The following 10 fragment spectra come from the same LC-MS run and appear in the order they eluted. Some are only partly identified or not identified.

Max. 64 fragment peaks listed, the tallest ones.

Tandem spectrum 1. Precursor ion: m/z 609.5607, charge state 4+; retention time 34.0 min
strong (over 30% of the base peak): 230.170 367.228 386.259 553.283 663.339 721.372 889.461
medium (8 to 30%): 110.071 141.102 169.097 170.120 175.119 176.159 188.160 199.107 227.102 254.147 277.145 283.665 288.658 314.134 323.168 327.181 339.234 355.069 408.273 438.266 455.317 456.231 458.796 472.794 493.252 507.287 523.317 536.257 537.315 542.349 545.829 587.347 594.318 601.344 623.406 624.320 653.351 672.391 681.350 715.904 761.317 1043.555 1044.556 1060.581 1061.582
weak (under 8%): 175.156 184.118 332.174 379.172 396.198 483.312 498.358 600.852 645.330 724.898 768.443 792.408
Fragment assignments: 175.119 [y1 +R]; 456.231 [y4 +GSH]; 553.283 [y5 +P]; 277.145 [y5 2+]; 624.320 [y6 +A]; 721.372 [y7 +P]; 792.408 [y8 +A]; 889.461 [y9 +P]; 672.391 [y11 2+ +PK[+229.1629]]; 715.904 [y12 2+ +S]; 367.228 [b1 +[+229.1629]-H]; 184.118 [b1 2+]; 438.266 [b2 +A]; 536.257 [y5-NH3]; 507.287 [b3-H3PO4]; 254.147 [b3-H3PO4 2+]; 594.318 [b4-H3PO4]; 681.350 [b5-H3PO4]; 761.317 [b5-H2O]; 724.898 [b10-H3PO4 2+]; 339.234 [a1]; 314.134 [SPE internal]; 323.168 [PAPG internal]; 379.172 [PGSH internal]; 542.349 [SPK[+229.1629] internal]; 623.406 [PK[+229.1629]PA internal]; 768.443 [PESPK[+229.1629] internal]; 110.071 [immonium H]; 230.170 [whole tag]
Match: [+229.1629]-HAS[+79.9663]SSPESPK[+229.1629]PAPAPGSHR
ID confidence: 0.75
Alternatives: [+229.1629]-HASSS[+79.9663]PESPK[+229.1629]PAPAPGSHR (confidence 0.20)
The doubt is over which residue is modified.

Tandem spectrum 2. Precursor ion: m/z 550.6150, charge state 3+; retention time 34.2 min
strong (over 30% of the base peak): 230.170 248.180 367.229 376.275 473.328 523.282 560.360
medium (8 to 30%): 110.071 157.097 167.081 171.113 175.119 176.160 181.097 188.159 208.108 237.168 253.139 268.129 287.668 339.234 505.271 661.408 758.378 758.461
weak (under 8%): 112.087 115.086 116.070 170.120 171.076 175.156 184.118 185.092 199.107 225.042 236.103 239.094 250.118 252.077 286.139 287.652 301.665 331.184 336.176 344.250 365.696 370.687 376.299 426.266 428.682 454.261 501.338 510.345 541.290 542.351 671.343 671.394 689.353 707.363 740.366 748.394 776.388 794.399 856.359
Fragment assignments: 376.275 [y1 +K[+229.1629]]; 473.328 [y2 +P]; 237.168 [y2 2+]; 560.360 [y3 +S]; 661.408 [y4 +T]; 758.461 [y5 +P]; 367.229 [b1 +[+229.1629]-H]; 184.118 [b1 2+]; 454.261 [b2 +S]; 541.290 [b3 +S]; 542.351 [y3-H2O]; 523.282 [b3-H2O]; 707.363 [b5-H2O]; 794.399 [b6-H3PO4]; 339.234 [a1]; 426.266 [a2]; 157.097 [SP-CO internal]; 167.081 [SP-H2O internal]; 171.113 [PT-CO internal]; 181.097 [PT-H2O internal]; 185.092 [SP internal]; 199.107 [PT internal]; 268.129 [PTS-H2O internal]; 286.139 [PTS internal]; 110.071 [immonium H]; 230.170 [whole tag]
Match: [+229.1629]-HSSPSS[+79.9663]PTSPK[+229.1629]
ID confidence: 0.65
Alternatives: [+229.1629]-HSSPS[+79.9663]SPTSPK[+229.1629] (confidence 0.20); [+229.1629]-HSS[+79.9663]PSSPTSPK[+229.1629] (confidence 0.15)
The doubt is over which residue is modified.

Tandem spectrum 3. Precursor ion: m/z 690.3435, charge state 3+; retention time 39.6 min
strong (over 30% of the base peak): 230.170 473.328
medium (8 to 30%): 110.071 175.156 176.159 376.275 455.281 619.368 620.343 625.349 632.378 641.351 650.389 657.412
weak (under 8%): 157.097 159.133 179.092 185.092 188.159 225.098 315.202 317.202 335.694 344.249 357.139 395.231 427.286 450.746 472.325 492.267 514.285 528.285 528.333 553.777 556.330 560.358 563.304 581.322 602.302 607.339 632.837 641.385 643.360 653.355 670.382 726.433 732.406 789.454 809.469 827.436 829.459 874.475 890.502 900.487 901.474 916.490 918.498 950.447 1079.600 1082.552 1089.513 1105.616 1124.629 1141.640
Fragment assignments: 376.275 [y1 +K[+229.1629]]; 473.328 [y2 +P]; 732.406 [y5 +SGD]; 829.459 [y6 +P]; 916.490 [y7 +S]; 670.382 [b4-H3PO4]; 335.694 [b4-H3PO4 2+]; 918.498 [b6-H3PO4]; 528.285 [b7-H3PO4 2+]; 357.139 [PSGD internal]; 110.071 [immonium H]; 230.170 [whole tag]
Match: [+229.1629]-RSQS[+79.9663]FTHSPSGDPK[+229.1629]
ID confidence: 0.50
Alternatives: [+229.1629]-RS[+79.9663]QSFTHSPSGDPK[+229.1629] (confidence 0.45)
The doubt is over which residue is modified.

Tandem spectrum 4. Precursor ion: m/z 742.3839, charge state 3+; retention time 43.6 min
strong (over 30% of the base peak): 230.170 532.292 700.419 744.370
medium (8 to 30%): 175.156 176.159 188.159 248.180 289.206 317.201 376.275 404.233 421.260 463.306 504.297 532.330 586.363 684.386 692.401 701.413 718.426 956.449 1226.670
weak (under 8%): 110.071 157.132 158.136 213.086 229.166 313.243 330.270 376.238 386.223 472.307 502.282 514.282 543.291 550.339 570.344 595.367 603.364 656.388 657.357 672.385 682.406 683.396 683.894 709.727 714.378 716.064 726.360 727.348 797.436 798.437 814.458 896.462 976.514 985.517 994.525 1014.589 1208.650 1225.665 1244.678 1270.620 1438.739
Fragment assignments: 376.275 [y1 +K[+229.1629]]; 463.306 [y2 +S]; 317.201 [b1 +[+229.1629]-S]; 404.233 [b2 +S]; 532.292 [b3 +Q]; 744.370 [b5 +PD]; 956.449 [b7 +PD]; 657.357 [b8 2+ +K[+229.1629]]; 714.378 [b9 2+ +N]; 532.330 [y3-H3PO4]; 603.364 [y4-H3PO4]; 700.419 [y5-H3PO4]; 814.458 [y6-H3PO4]; 586.363 [y7-H3PO4 2+]; 692.401 [y9-H3PO4 2+]; 386.223 [b2-H2O]; 514.282 [b3-H2O]; 726.360 [b5-H2O]; 727.348 [b5-NH3]; 289.206 [a1]; 376.238 [a2]; 504.297 [a3]; 709.727 [parent-H3PO4 3+]; 213.086 [PD internal]; 472.307 [K[+229.1629]N internal]; 570.344 [PDK[+229.1629] internal]; 684.386 [PDK[+229.1629]N internal]; 896.462 [PDPDK[+229.1629]N internal]; 230.170 [whole tag]
Match: [+229.1629]-SSQPDPDK[+229.1629]NPAS[+79.9663]SK[+229.1629]
ID confidence: 0.98
Precursor mass error: -2.1 ppm

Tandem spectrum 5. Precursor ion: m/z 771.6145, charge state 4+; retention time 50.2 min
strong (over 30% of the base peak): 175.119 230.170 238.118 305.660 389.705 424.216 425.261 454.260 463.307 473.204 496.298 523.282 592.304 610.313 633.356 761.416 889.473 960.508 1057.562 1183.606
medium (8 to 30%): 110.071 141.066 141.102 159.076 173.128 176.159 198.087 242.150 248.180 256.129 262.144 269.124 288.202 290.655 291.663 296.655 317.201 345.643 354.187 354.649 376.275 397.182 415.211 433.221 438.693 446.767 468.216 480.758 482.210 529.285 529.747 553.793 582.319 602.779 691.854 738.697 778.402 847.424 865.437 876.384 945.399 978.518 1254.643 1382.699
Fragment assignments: 175.119 [y1 +R]; 288.202 [y2 +L]; 425.261 [y3 +H]; 496.298 [y4 +A]; 633.356 [y5 +H]; 761.416 [y6 +Q]; 889.473 [y7 +Q]; 960.508 [y8 +A]; 480.758 [y8 2+]; 1057.562 [y9 +P]; 529.285 [y9 2+]; 317.201 [b1 +[+229.1629]-S]; 454.260 [b2 +H]; 354.649 [b4 2+ +S[+79.9663]S]; 876.384 [b6 +PA]; 438.693 [b6 2+]; 482.210 [b7 2+ +S]; 602.779 [b9 2+ +LQ]; 1183.606 [y11-H3PO4]; 592.304 [y11-H3PO4 2+]; 1254.643 [y12-H3PO4]; 1382.699 [y14-H3PO4]; 691.854 [y14-H3PO4 2+]; 523.282 [b3-H3PO4]; 262.144 [b3-H3PO4 2+]; 610.313 [b4-H3PO4]; 305.660 [b4-H3PO4 2+]; 345.643 [b4-H2O 2+]; 354.187 [b5-H3PO4 2+]; 778.402 [b6-H3PO4]; 389.705 [b6-H3PO4 2+]; 865.437 [b7-H3PO4]; 945.399 [b7-H2O]; 433.221 [b7-H3PO4 2+]; 473.204 [b7-H2O 2+]; 978.518 [b8-H3PO4]; 529.747 [b8-H2O 2+]; 553.793 [b9-H3PO4 2+]; 141.066 [AS-H2O internal]; 159.076 [AS internal]; 238.118 [SPA-H2O internal]; 242.150 [LQ internal]; 256.129 [SPA internal]; 110.071 [immonium H]; 230.170 [whole tag]
Match: [+229.1629]-SHS[+79.9663]SPASLQLGTGAGAAGS[+79.9663]PAQQHAHLR
ID confidence: 0.60
Alternatives: [+229.1629]-SHSS[+79.9663]PASLQLGTGAGAAGS[+79.9663]PAQQHAHLR (confidence 0.35)
The doubt is over which residue is modified.

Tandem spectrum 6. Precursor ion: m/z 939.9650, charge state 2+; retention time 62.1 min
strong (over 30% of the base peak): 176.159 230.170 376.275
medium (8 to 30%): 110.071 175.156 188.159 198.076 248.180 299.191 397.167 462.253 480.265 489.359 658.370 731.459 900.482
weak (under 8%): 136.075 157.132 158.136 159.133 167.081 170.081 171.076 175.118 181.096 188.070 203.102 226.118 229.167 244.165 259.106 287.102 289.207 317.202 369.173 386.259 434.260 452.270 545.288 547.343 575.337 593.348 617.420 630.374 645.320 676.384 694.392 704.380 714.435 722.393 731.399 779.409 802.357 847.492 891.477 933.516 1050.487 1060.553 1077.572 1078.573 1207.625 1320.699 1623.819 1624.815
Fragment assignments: 376.275 [y1 +K[+229.1629]]; 489.359 [y2 +L]; 617.420 [y3 +Q]; 731.459 [y4 +N]; 933.516 [y6 +SD]; 317.202 [b1 +[+229.1629]-S]; 480.265 [b2 +Y]; 593.348 [b3 +L]; 722.393 [b4 +E]; 779.409 [b5 +G]; 714.435 [y4-NH3]; 462.253 [b2-H2O]; 575.337 [b3-H2O]; 704.380 [b4-H2O]; 1050.487 [b8-H3PO4]; 289.207 [a1]; 452.270 [a2]; 694.392 [a4]; 136.075 [immonium Y]; 230.170 [whole tag]
Match: [+229.1629]-SYLEGS[+79.9663]SDNQLK[+229.1629]
ID confidence: 0.70
Alternatives: [+229.1629]-S[+79.9663]YLEGSSDNQLK[+229.1629] (confidence 0.25)
The doubt is over which residue is modified.

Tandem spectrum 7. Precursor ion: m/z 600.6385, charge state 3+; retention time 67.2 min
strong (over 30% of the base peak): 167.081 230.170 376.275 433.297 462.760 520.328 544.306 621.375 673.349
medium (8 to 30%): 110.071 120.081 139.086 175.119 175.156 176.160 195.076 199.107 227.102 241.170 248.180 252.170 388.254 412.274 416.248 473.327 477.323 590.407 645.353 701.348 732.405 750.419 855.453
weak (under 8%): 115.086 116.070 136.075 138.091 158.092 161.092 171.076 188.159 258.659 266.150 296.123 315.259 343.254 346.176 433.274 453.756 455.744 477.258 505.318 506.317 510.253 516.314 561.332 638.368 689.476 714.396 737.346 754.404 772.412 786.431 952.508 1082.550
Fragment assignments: 376.275 [y1 +K[+229.1629]]; 433.297 [y2 +G]; 520.328 [y3 +S]; 621.375 [y4 +T]; 750.419 [y5 +E]; 416.248 [b1 +[+229.1629]-W]; 544.306 [b2 +Q]; 673.349 [b3 +E]; 786.431 [b4 +L]; 732.405 [y5-H2O]; 855.453 [b5-H3PO4]; 952.508 [b6-H3PO4]; 388.254 [a1]; 516.314 [a2]; 645.353 [a3]; 199.107 [PE-CO internal]; 227.102 [PE internal]; 230.170 [whole tag]
Match: [+229.1629]-WQELS[+79.9663]PETSGK[+229.1629]
ID confidence: 0.99
Precursor mass error: +1.6 ppm

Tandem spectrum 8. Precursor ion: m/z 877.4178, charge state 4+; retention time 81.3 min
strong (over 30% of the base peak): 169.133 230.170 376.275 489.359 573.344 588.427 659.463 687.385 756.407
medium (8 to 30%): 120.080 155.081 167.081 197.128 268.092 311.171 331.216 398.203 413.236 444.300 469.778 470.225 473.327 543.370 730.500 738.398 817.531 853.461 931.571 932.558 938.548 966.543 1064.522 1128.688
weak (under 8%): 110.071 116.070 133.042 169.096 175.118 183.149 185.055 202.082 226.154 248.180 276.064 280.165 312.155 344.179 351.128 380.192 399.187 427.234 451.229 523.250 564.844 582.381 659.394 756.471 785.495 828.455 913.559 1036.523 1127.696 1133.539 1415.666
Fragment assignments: 376.275 [y1 +K[+229.1629]]; 489.359 [y2 +L]; 588.427 [y3 +V]; 659.463 [y4 +A]; 730.500 [y5 +A]; 817.531 [y6 +S]; 931.571 [y7 +N]; 1127.696 [y9 +PV]; 331.216 [b1 +[+229.1629]-T]; 444.300 [b2 +L]; 573.344 [b3 +E]; 687.385 [b4 +N]; 1064.522 [b7 +S[+79.9663]PI]; 913.559 [y7-H2O]; 756.407 [b5-H3PO4]; 853.461 [b6-H3PO4]; 966.543 [b7-H3PO4]; 1133.539 [b8-H2O]; 1415.666 [b11-H3PO4]; 659.394 [a4]; 1036.523 [a7]; 155.081 [GP internal]; 169.133 [PV-CO internal]; 197.128 [PV internal]; 202.082 [NS internal]; 276.064 [C[+57.0215]D internal]; 311.171 [PVN internal]; 398.203 [PVNS internal]; 133.042 [immonium C(cam)]; 230.170 [whole tag]
Match: [+229.1629]-TLENS[+79.9663]PISSC[+57.0215]DTS[+79.9663]DTEGPVPVNSAAVLK[+229.1629]
ID confidence: 0.35
Alternatives: [+229.1629]-TLENS[+79.9663]PISSC[+57.0215]DTSDT[+79.9663]EGPVPVNSAAVLK[+229.1629] (confidence 0.20); [+229.1629]-TLENS[+79.9663]PISSC[+57.0215]DT[+79.9663]SDTEGPVPVNSAAVLK[+229.1629] (confidence 0.20); [+229.1629]-TLENS[+79.9663]PIS[+79.9663]SC[+57.0215]DTSDTEGPVPVNSAAVLK[+229.1629] (confidence 0.15)
The doubt is over which residue is modified.

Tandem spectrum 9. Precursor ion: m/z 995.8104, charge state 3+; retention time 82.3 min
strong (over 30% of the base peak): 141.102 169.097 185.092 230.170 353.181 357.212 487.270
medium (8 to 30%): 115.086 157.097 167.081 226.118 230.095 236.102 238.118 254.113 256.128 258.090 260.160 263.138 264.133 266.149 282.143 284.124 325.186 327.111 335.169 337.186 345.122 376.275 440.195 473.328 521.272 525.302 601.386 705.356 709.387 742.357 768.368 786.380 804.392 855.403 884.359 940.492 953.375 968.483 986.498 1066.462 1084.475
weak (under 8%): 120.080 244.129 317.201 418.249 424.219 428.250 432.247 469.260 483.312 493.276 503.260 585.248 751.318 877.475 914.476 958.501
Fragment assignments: 260.160 [y3 +AGL]; 357.212 [y4 +P]; 428.250 [y5 +A]; 525.302 [y6 +P]; 709.387 [y8 +PS]; 877.475 [y10 +PA]; 317.201 [b1 +[+229.1629]-S]; 418.249 [b2 +T]; 585.248 [b3 +S[+79.9663]]; 884.359 [b6 +PSD]; 1084.475 [b8 +SL]; 487.270 [b3-H3PO4]; 751.318 [b5-H2O]; 786.380 [b6-H3PO4]; 953.375 [b7-H2O]; 986.498 [b8-H3PO4]; 1066.462 [b8-H2O]; 226.118 [PAG internal]; 238.118 [SPA-H2O internal]; 256.128 [SPA internal]; 264.133 [PSP-H2O internal]; 266.149 [PAP internal]; 282.143 [PSP internal]; 327.111 [PC[+57.0215]S-H2O internal]; 337.186 [PAPA internal]; 345.122 [PC[+57.0215]S internal]; 353.181 [SPAP internal]; 521.272 [PAPSPA internal]; 230.170 [whole tag]
Match: [+229.1629]-STS[+79.9663]PSDSLPC[+57.0215]SLAGSPAPSPAPSPAPAGL
ID confidence: 0.90
Precursor mass error: +1.8 ppm

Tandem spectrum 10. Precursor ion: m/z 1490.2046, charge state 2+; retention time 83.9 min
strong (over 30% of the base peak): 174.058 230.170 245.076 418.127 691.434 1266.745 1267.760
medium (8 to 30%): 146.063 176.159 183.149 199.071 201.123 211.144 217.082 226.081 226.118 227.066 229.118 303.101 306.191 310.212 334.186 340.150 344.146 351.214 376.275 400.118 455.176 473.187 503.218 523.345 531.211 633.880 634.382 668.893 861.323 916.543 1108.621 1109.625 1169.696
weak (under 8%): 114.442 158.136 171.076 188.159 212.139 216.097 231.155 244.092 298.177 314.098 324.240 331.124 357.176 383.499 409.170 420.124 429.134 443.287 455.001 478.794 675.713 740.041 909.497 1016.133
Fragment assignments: 376.275 [y1 +K[+229.1629]]; 523.345 [y2 +F]; 691.434 [y4 +PA]; 916.543 [y6 +PQ]; 1169.696 [y8 +PR]; 1266.745 [y9 +P]; 174.058 [b1 +[+42.0106]-M]; 303.101 [b2 +E]; 418.127 [b3 +D]; 531.211 [b4 +L]; 861.323 [b7 +DQS]; 400.118 [b3-H2O]; 146.063 [a1]; 503.218 [a4]; 298.177 [SPL internal]; 310.212 [PLV internal]; 331.124 [DQS internal]; 344.146 [DLD internal]; 351.214 [PPR internal]; 357.176 [LDQ internal]; 473.187 [EDLD internal]; 230.170 [whole tag]; 1267.760 [y9 13C]
Match: [+42.0106]-MEDLDQSPLVSSSDS[+79.9663]PPRPQPAFK[+229.1629]
ID confidence: 0.70
Alternatives: [+42.0106]-MEDLDQSPLVSSS[+79.9663]DSPPRPQPAFK[+229.1629] (confidence 0.10); [+42.0106]-MEDLDQSPLVSS[+79.9663]SDSPPRPQPAFK[+229.1629] (confidence 0.05)
The doubt is over which residue is modified.

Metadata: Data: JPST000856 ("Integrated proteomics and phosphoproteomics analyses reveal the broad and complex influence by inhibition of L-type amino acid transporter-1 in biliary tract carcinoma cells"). The biological material was derived from Homo sapiens. Experimental condition: strain: KKU-100; material: biliary tract cancer cells; extract: IMAC phosphopeptide enrichment. Proteins were cut into peptides with trypsin. The peptides were measured on Q Exactive.